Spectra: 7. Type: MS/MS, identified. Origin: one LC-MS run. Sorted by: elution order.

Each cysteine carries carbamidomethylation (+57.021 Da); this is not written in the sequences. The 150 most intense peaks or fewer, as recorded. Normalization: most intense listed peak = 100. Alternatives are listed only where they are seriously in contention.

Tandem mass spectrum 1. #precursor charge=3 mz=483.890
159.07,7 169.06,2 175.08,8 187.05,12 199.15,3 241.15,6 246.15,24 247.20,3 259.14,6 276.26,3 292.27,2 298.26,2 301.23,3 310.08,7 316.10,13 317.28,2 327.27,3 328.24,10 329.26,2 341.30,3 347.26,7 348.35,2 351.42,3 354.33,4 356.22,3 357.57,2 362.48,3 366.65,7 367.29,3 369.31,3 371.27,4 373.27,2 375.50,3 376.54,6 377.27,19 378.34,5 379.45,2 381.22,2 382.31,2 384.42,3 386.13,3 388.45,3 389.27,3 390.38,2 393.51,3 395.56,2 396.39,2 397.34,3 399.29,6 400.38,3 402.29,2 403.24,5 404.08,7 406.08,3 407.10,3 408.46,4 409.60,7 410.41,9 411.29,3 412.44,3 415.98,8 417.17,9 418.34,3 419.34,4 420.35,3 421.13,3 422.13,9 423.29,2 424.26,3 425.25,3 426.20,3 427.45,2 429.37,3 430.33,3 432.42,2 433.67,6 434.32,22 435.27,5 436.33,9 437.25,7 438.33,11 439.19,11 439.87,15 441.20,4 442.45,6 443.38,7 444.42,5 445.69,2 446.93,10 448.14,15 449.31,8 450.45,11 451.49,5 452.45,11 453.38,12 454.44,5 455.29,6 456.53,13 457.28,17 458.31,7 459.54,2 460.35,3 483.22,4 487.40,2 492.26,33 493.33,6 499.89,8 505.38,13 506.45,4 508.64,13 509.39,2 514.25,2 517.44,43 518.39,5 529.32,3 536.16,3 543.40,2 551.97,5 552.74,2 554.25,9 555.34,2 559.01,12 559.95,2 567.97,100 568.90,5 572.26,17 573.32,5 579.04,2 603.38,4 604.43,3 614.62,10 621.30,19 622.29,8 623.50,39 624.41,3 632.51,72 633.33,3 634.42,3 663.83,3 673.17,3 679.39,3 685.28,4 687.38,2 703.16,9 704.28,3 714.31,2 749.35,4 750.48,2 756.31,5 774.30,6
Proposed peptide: DAETAGRDEASATR [secure, 99%]
Molecular formula: C55H92N20O26
Calculated monoisotopic mass: 1448.6492 Da
Cleavages seen: 8 of 13
Precursor neutral mass: 1448.648 Da
Peak assignments: 567.97 = y(11)++; 632.51 = y(12)++; 517.44 = y(10)++; 623.50 = y(12)-H2O++; 434.32 = y(4); 316.10 = b(3); 505.38 = y(5); 187.05 = b(2); 453.38 = y(8)++; 417.17 = b(4); 422.13 = y(12)+++; 499.89 = b(10)-H2O++; 347.26 = y(3); 435.27 = y(4) 13C; 506.45 = y(5) 13C; 749.35 = y(7); 418.34 = b(4) 13C; 750.48 = y(7) 13C

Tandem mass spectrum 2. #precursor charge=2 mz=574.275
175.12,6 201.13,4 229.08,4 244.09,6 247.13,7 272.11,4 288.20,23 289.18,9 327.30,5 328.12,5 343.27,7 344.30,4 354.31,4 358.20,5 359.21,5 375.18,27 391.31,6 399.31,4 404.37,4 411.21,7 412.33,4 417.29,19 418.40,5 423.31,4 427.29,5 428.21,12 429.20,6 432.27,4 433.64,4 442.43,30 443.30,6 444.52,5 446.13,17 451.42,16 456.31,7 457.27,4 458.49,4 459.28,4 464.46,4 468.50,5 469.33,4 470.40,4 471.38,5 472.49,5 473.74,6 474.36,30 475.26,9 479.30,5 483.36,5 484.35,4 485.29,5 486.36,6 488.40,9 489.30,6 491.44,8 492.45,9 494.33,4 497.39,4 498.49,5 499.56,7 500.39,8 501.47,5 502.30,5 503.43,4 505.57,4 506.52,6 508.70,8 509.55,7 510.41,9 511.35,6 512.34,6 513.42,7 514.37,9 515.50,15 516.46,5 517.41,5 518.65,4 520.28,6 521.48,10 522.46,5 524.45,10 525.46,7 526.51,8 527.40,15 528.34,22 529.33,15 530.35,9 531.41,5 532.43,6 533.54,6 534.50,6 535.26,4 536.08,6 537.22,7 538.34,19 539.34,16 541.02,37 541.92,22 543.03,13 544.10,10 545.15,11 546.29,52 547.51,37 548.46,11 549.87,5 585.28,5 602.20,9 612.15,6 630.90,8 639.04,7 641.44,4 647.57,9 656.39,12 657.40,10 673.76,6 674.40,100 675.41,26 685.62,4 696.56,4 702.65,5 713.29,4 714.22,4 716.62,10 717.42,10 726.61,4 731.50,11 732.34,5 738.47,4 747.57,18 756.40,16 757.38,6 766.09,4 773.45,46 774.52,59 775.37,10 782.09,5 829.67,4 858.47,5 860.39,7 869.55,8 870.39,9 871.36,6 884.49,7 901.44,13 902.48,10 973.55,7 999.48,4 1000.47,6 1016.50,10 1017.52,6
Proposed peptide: MDQVQEEIR [secure, 99%]
Molecular formula: C46H78N14O18S
Calculated monoisotopic mass: 1146.5339 Da
Cleavages seen: 8 of 8
Protein's organism: Trypanosoma cruzi
Precursor neutral mass: 1146.535 Da
Peak assignments: 674.40 = y(5); 546.29 = y(4); 773.45 = y(6); 474.36 = b(4); 442.43 = y(7)-H2O++; 375.18 = b(3); 675.41 = y(5) 13C; 288.20 = y(2); 528.34 = y(4)-H2O; 417.29 = y(3); 451.42 = y(7)++; 756.40 = y(6)-NH3; 901.44 = y(7); 656.39 = y(5)-H2O; 1016.50 = y(8); 902.48 = y(7) 13C; 602.20 = b(5); 475.26 = b(4) 13C; 973.55 = b(8); 860.39 = b(7); 247.13 = b(2); 884.49 = y(7)-NH3; 175.12 = y(1); 757.38 = y(6)-NH3 13C; 1017.52 = y(8) 13C; 585.28 = b(5)-NH3; 358.20 = b(3)-NH3; 418.40 = y(3) 13C; 229.08 = b(2)-H2O; 999.48 = y(8)-NH3; 399.31 = y(3)-H2O; 713.29 = b(6)-H2O

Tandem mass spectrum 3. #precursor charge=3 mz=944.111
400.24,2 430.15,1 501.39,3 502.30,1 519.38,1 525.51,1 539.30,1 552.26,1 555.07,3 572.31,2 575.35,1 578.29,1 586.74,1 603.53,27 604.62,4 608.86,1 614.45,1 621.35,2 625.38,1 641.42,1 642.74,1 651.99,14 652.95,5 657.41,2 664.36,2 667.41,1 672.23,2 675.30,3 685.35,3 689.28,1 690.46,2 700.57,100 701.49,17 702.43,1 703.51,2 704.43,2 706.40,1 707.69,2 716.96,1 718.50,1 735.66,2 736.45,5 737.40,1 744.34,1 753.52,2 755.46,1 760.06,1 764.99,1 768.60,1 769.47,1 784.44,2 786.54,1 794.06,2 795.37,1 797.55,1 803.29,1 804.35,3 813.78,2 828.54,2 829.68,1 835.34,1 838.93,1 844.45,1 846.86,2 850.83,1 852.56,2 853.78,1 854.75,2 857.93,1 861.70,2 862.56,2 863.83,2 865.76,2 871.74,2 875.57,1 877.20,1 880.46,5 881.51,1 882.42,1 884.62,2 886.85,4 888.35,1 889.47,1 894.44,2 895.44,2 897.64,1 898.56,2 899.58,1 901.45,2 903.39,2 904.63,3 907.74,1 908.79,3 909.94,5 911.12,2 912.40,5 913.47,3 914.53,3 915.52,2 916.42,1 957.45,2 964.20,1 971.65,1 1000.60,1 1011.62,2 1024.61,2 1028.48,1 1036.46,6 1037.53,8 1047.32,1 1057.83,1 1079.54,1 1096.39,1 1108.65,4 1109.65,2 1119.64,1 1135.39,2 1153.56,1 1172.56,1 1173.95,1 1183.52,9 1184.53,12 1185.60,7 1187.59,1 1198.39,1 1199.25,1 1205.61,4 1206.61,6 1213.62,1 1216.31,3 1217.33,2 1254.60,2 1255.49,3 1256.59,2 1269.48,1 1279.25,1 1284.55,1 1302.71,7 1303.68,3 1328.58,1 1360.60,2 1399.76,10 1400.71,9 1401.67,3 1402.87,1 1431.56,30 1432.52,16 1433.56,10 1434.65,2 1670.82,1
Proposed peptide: MFHQGMQYSSYAPPPPVQQQQPQR [probable, 90%]
Molecular formula: C125H184N36O36S2
Calculated monoisotopic mass: 2829.3115 Da
Cleavages seen: 9 of 23
Protein's organism: Trypanosoma cruzi
Precursor neutral mass: 2829.311 Da
Peak assignments: 700.57 = y(12)++; 1431.56 = b(12); 603.53 = y(10)++; 1432.52 = b(12) 13C; 651.99 = y(11)++; 1399.76 = y(12); 1400.71 = y(12) 13C; 1302.71 = y(11); 912.40 = y(7); 1205.61 = y(10); 1108.65 = y(9); 904.63 = y(16)++; 1216.31 = b(21)++; 1303.68 = y(11) 13C; 804.35 = b(14)-H2O++; 913.47 = y(7) 13C; 400.24 = y(3); 1360.60 = b(11); 784.44 = y(6); 1109.65 = y(9) 13C

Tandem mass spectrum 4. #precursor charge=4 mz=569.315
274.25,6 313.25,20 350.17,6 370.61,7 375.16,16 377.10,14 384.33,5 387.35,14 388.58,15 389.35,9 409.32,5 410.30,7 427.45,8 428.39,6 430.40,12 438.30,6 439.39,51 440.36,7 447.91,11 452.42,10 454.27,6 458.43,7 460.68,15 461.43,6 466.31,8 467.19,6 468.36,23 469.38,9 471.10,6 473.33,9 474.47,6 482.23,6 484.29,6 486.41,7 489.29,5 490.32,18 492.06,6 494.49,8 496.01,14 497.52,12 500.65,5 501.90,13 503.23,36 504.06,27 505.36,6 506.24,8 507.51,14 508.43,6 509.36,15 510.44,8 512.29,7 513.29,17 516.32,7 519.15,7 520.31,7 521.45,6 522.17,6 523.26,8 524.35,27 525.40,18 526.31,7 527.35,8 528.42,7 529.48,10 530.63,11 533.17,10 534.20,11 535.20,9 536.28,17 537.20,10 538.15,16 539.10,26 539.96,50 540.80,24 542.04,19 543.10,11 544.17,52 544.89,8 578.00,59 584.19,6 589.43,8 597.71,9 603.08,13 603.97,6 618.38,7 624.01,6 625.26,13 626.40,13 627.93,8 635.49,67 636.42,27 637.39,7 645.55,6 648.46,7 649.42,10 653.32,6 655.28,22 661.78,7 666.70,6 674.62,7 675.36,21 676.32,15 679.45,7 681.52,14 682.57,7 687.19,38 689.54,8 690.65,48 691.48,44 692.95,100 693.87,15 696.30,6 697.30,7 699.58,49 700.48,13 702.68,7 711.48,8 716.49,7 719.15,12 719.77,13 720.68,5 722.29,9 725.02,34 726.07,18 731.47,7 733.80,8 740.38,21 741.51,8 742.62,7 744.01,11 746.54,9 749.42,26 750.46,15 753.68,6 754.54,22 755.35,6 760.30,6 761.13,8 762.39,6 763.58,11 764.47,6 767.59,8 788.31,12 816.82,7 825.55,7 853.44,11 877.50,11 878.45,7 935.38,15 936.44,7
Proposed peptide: TPLRPALQQDGPFLDTHLVR [secure, 99%]
Molecular formula: C102H164N30O29
Calculated monoisotopic mass: 2273.2280 Da
Cleavages seen: 11 of 19
Precursor neutral mass: 2273.231 Da
Peak assignments: 692.95 = y(18)+++; 635.49 = y(11)++; 578.00 = y(10)++; 439.39 = b(8)++; 699.58 = y(12)++; 503.23 = b(9)++; 524.35 = y(4); 749.42 = b(7); 468.36 = b(4); 740.38 = y(6); 750.46 = b(7) 13C; 387.35 = y(3); 877.50 = b(8); 853.44 = y(7); 763.58 = y(13)++; 469.38 = b(4) 13C; 741.51 = y(6) 13C; 878.45 = b(8) 13C; 274.25 = y(2)

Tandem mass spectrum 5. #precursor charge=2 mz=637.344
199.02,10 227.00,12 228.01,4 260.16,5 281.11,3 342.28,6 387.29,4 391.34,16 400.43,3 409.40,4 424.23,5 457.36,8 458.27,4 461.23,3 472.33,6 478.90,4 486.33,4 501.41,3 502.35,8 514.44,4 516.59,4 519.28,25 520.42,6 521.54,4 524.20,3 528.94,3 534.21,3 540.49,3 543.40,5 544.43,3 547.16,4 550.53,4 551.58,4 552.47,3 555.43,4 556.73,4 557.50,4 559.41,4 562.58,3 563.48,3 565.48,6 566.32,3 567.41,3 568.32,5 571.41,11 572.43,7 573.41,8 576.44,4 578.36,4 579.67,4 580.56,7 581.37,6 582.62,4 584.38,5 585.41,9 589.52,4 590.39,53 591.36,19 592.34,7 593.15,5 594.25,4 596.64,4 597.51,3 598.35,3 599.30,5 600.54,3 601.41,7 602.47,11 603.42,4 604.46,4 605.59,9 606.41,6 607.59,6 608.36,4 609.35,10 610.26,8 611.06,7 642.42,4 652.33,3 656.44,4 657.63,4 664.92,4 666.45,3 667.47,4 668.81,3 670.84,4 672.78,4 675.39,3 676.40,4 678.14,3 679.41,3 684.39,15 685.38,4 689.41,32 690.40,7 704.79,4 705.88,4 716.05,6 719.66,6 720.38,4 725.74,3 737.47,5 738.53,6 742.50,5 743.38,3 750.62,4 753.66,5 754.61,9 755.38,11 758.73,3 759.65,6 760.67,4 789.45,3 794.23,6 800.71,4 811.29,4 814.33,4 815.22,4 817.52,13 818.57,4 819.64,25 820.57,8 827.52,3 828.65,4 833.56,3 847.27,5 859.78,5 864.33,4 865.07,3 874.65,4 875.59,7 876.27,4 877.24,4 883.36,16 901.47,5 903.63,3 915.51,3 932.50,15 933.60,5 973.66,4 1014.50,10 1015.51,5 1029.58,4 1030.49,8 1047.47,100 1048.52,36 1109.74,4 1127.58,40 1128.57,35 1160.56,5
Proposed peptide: LIDDQVAQMIK [secure, 99%]
Molecular formula: C55H96N14O18S
Calculated monoisotopic mass: 1272.6748 Da
Cleavages seen: 10 of 10
Protein's organism: Trypanosoma cruzi
Precursor neutral mass: 1272.673 Da
Peak assignments: 1047.47 = y(9); 590.39 = y(5); 1127.58 = b(10); 1048.52 = y(9) 13C; 1128.57 = b(10) 13C; 689.41 = y(6); 519.28 = y(4); 591.36 = y(5) 13C; 391.34 = y(3); 883.36 = b(8); 932.50 = y(8); 684.39 = b(6); 817.52 = y(7); 755.38 = b(7); 1014.50 = b(9); 585.41 = b(5); 573.41 = y(5)-NH3; 502.35 = y(4)-NH3; 1030.49 = y(9)-NH3; 690.40 = y(6) 13C; 520.42 = y(4) 13C; 342.28 = b(3); 933.60 = y(8) 13C; 1015.51 = b(9) 13C; 1160.56 = y(10); 260.16 = y(2); 685.38 = b(6) 13C; 818.57 = y(7) 13C; 915.51 = y(8)-NH3

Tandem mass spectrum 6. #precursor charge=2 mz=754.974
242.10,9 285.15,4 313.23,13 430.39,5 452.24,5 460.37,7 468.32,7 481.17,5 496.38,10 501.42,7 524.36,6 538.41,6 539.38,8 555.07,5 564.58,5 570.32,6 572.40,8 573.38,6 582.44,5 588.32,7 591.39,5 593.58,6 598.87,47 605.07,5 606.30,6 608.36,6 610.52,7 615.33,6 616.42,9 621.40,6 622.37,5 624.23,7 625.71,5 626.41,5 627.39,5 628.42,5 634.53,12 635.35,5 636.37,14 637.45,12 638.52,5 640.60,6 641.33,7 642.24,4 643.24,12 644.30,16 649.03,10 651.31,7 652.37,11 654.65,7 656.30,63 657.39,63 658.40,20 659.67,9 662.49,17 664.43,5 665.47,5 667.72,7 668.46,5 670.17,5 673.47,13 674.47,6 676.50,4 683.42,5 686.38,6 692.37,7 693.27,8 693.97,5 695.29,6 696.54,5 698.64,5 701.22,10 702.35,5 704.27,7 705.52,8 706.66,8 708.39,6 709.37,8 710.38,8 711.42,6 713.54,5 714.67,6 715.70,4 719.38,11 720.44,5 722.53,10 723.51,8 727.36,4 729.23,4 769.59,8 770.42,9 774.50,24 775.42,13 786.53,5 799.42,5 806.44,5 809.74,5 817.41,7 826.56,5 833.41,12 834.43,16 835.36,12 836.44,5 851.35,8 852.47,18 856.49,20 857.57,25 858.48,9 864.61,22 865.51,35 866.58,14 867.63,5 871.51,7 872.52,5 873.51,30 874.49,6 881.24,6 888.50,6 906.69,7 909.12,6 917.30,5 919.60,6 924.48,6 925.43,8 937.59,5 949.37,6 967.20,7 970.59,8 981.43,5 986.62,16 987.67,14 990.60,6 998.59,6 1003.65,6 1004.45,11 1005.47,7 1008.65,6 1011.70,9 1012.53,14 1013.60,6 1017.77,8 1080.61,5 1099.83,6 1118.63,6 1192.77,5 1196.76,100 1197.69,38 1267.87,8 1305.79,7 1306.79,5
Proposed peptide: VAAAPILVTTAALLGK [secure, 99%]
Molecular formula: C70H125N17O19
Calculated monoisotopic mass: 1507.9338 Da
Cleavages seen: 11 of 15
Protein's organism: Trypanosoma cruzi
Precursor neutral mass: 1507.933 Da
Peak assignments: 1196.76 = y(12); 598.87 = y(12)++; 1197.69 = y(12) 13C; 873.51 = y(9); 774.50 = y(8); 856.49 = y(9)-NH3; 986.62 = y(10); 636.37 = b(7); 673.47 = y(7); 313.23 = b(4); 775.42 = y(8) 13C; 634.53 = y(13)++; 242.10 = b(3); 1267.87 = y(13); 572.40 = y(6); 501.42 = y(5); 1305.79 = b(14); 990.60 = b(11)-H2O; 919.60 = b(10)-H2O; 1008.65 = b(11); 874.49 = y(9) 13C; 674.47 = y(7) 13C; 1306.79 = b(14) 13C; 937.59 = b(10); 430.39 = y(4); 1192.77 = b(13); 285.15 = a(4)

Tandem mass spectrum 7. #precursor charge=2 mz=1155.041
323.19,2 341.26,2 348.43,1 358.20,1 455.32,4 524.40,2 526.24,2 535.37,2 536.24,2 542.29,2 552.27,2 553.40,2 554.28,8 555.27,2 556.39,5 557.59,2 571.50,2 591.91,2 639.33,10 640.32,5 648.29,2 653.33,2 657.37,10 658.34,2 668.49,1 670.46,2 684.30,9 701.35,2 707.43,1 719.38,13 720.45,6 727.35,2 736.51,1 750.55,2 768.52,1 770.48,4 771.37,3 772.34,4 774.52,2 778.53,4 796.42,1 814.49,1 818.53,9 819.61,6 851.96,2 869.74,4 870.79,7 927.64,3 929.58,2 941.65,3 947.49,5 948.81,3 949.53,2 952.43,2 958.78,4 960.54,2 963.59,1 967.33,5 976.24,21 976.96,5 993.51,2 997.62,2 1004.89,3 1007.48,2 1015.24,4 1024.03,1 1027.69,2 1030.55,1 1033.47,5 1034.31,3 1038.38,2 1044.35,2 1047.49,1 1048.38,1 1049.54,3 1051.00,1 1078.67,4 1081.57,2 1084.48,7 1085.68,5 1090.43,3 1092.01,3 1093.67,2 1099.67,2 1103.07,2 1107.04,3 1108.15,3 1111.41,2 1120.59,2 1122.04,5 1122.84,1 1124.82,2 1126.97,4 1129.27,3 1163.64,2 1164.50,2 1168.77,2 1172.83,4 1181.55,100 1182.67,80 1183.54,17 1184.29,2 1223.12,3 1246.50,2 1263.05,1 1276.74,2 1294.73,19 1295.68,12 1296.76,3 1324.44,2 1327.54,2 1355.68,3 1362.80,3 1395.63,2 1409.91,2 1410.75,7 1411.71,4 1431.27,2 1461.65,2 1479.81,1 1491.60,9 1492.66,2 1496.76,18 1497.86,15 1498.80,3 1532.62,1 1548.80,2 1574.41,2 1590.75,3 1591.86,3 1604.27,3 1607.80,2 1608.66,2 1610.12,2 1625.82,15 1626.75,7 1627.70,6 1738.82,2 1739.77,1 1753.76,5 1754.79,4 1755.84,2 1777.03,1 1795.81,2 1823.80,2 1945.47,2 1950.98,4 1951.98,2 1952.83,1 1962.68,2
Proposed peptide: (+42.01)-TTNPDIESDIPHEVYSFFR [secure, 99%]
Molecular formula: C104H149N25O35
Calculated monoisotopic mass: 2308.0648 Da
Cleavages seen: 12 of 18
Protein's organism: Trypanosoma cruzi
Precursor neutral mass: 2308.067 Da
Peak assignments: 1181.55 = y(9); 1182.67 = y(9) 13C; 976.24 = y(16)++; 1294.73 = y(10); 1496.76 = y(12); 1497.86 = y(12) 13C; 1625.82 = y(13); 719.38 = y(5); 1295.68 = y(10) 13C; 639.33 = y(10)-H2O++ or y(10)-NH3++; 818.53 = y(6); 1491.60 = b(13); 684.30 = b(6); 554.28 = b(5)-NH3; 1626.75 = y(13) 13C; 1084.48 = y(8); 720.45 = y(5) 13C; 819.61 = y(6) 13C; 556.39 = y(4); 947.49 = y(7); 1753.76 = b(15); 1085.68 = y(8) 13C; 1754.79 = b(15) 13C; 1950.98 = y(16); 927.64 = y(15)++; 1590.75 = b(14); 1591.86 = b(14) 13C; 1362.80 = b(12); 1492.66 = b(13) 13C; 1738.82 = y(14); 929.58 = y(7)-H2O; 1823.80 = b(16)-NH3; 1163.64 = y(9)-H2O; 1607.80 = y(13)-H2O; 557.59 = y(4) 13C; 1608.66 = y(13)-H2O 13C; 1164.50 = y(9)-H2O 13C; 555.27 = b(5)-NH3 13C; 1951.98 = y(16) 13C; 1739.77 = y(14) 13C

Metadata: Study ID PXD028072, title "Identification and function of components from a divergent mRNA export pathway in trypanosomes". The sample derives from Trypanosoma cruzi Dm28c. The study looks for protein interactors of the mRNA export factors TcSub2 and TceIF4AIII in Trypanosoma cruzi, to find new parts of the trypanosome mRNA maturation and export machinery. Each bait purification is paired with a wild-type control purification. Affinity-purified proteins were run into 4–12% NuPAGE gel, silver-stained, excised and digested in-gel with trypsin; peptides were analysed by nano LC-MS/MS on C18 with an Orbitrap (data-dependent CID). Conditions of this sample: strain: Dm28c; genotype: wild type. Proteins were proteolysed with trypsin. Measured on LTQ Orbitrap XL ETD. Fragment m/z values are accurate only to about 0.5.